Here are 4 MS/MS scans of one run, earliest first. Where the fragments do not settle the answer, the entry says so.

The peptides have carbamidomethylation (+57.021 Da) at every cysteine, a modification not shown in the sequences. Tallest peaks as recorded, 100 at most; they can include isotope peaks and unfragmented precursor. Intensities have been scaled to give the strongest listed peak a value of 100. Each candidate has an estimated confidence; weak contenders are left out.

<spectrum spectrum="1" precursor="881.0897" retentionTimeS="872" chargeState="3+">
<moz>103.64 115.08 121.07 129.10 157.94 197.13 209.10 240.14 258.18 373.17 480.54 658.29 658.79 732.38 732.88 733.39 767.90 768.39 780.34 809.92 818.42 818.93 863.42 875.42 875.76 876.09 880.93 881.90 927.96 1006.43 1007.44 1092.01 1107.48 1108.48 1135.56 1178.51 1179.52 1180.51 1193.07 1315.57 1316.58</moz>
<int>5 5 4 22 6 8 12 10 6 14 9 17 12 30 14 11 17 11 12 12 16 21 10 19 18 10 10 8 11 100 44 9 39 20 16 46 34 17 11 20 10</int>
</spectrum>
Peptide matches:
1. KEN(deam)SGAAEKPVTIHATPEGTSEACR (0.80)
Peak identities: 197.13 (internal PV); 209.10 (internal HA); 240.14 (b2-H2O); 373.17 (b3); 658.29 (y12++); 658.79 (y12++ M+1); 732.38 (b14++); 732.88 (b14++ M+1); 767.90 (b15++); 780.34 (y7); 809.92 (b16-NH3++); 818.42 (b16++); 818.93 (b16++ M+1); 863.42 (y16++); 875.42 (parent-NH3+++); 875.76 (parent-NH3+++ M+1); 876.09 (parent-NH3+++ M+2); 1006.43 (y9); 1007.44 (y9 M+1); 1107.48 (y10); 1108.48 (y10 M+1); 1178.51 (y11); 1179.52 (y11 M+1); 1180.51 (y11 M+2); 1315.57 (y12); 1316.58 (y12 M+1)

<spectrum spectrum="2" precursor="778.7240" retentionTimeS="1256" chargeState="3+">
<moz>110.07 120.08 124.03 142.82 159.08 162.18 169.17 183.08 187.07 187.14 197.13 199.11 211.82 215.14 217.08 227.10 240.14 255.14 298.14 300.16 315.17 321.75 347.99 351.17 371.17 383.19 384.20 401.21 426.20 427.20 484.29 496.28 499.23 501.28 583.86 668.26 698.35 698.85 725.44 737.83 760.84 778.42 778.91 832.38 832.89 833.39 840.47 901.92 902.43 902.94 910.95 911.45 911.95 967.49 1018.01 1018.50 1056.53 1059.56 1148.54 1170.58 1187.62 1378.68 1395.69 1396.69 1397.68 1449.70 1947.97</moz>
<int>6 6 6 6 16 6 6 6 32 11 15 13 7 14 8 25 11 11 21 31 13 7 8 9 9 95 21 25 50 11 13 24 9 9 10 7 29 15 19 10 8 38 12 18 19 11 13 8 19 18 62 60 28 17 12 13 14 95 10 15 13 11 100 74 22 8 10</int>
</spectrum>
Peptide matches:
1. DALTLPEAQPQNSEN(deam)GALHVTK (0.90)
Peak identities: 110.07 (immonium H); 159.08 (a2); 187.07 (b2); 187.14 (internal LT-CO); 197.13 (internal LT-H2O); 199.11 (internal PE-CO); 215.14 (internal LT); 217.08 (internal SE); 227.10 (internal PE); 298.14 (internal PEA); 300.16 (b3); 383.19 (b4-H2O); 384.20 (b4-H2O M+1); 401.21 (b4); 426.20 (internal PEAQ); 427.20 (internal PQNS); 484.29 (y4); 496.28 (b5-H2O); 698.35 (y13++); 698.85 (y13++ M+1); 725.44 (y7); 840.47 (y8); 902.43 (y17-NH3++); 902.94 (y17-NH3++ M+1); 910.95 (y17++); 911.45 (y17++ M+1); 911.95 (y17++ M+2); 967.49 (y18++); 1018.01 (y19++); 1056.53 (y10); 1170.58 (y11); 1378.68 (y13-NH3); 1395.69 (y13); 1396.69 (y13 M+1)

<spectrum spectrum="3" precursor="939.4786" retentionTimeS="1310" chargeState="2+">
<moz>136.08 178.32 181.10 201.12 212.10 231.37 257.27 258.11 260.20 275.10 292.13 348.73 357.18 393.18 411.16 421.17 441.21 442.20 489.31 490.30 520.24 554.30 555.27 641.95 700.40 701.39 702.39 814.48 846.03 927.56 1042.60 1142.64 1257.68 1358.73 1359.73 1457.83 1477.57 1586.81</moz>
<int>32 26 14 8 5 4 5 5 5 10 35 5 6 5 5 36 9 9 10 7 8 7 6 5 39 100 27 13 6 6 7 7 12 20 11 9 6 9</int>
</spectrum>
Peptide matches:
1. YQEVTNTDLIPN(deam)TQIK (0.85)
2. YQEVTNTDLIPNTQ(deam)IK (0.10)
The site of the modification is ambiguous.
Peak identities (first sequence): 136.08 (immonium Y); 201.12 (internal VT); 258.11 (internal QE); 260.20 (y2); 275.10 (b2-NH3); 292.13 (b2); 357.18 (internal QEV); 393.18 (a3); 421.17 (b3); 442.20 (internal PN(deam)TQ); 489.31 (y4); 520.24 (b4); 701.39 (y6); 702.39 (y6 M+1); 814.48 (y7); 927.56 (y8); 1257.68 (y11); 1358.73 (y12); 1359.73 (y12 M+1)

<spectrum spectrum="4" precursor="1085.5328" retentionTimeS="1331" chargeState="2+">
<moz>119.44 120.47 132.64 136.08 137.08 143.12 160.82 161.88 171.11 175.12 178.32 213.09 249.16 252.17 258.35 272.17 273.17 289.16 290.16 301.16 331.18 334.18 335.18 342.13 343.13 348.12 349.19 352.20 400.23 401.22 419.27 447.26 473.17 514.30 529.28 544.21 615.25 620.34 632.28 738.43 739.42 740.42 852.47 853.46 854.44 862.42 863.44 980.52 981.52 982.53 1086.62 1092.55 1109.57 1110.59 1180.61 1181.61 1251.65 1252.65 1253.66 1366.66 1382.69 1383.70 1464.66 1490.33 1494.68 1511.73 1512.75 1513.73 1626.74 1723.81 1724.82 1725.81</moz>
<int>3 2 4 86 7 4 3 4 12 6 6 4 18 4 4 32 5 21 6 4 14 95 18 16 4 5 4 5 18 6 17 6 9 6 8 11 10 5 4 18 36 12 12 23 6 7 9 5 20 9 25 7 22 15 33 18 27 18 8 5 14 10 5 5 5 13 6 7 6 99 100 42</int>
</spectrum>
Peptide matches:
1. VAYIPDEMAAQQNPLQ(deam)QPR (0.75)
2. VAYIPDEMAAQQNPLQQ(deam)PR (0.20)
The site of the modification is ambiguous.
Peak identities (first sequence): 136.08 (immonium Y); 137.08 (immonium Y M+1); 143.12 (a2); 171.11 (b2); 175.12 (y1); 213.09 (internal PD); 272.17 (y2); 273.17 (y2 M+1); 334.18 (b3); 335.18 (b3 M+1); 342.13 (internal PDE); 343.13 (internal PDE M+1); 400.23 (y3); 419.27 (a4); 447.26 (b4); 473.17 (internal PDEM); 529.28 (y4); 544.21 (internal PDEMA); 739.42 (y6); 740.42 (y6 M+1); 853.46 (y7); 862.42 (y15++); 981.52 (y8); 982.53 (y8 M+1); 1092.55 (y9-NH3); 1109.57 (y9); 1180.61 (y10); 1181.61 (y10 M+1); 1251.65 (y11); 1252.65 (y11 M+1); 1253.66 (y11 M+2); 1382.69 (y12); 1383.70 (y12 M+1); 1511.73 (y13); 1512.75 (y13 M+1); 1723.81 (y15); 1724.82 (y15 M+1); 1725.81 (y15 M+2)

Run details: The specimen is from Homo sapiens. Enzyme: trypsin. The mass spectrometer was Orbitrap Fusion Lumos.